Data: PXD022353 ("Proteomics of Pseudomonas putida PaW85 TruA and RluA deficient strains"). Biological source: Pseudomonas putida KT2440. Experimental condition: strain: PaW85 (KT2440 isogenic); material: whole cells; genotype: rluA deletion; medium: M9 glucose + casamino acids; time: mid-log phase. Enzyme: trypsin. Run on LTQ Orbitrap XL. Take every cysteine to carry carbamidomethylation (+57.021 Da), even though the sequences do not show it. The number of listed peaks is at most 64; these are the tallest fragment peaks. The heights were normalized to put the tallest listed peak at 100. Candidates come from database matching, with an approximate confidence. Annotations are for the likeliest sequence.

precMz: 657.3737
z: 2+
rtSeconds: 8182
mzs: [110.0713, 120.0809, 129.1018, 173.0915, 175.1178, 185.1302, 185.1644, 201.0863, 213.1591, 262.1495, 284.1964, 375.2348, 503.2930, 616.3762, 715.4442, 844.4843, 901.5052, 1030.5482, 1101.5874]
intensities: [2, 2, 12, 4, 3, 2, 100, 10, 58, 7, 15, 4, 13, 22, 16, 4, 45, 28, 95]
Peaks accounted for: 175.1178 = y1 +R | 262.1495 = y2 +S | 375.2348 = y3 +L | 503.2930 = y4 +Q | 616.3762 = y5 +L | 715.4442 = y6 +V | 844.4843 = y7 +E | 901.5052 = y8 +G | 1030.5482 = y9 +E | 1101.5874 = y10 +A | 213.1591 = b2 +VI | 284.1964 = b3 +A | 185.1644 = a2 | 173.0915 = internal AE-CO | 201.0863 = internal AE
Ranked matches:
- VIAEGEVLQLSR [confident]
Elemental formula: C57H100N16O19
Explained intensity: 96%
Organism: Pseudomonas putida
Neutral mass: 1312.733 Da
Residues the ladder does not order: V1-I2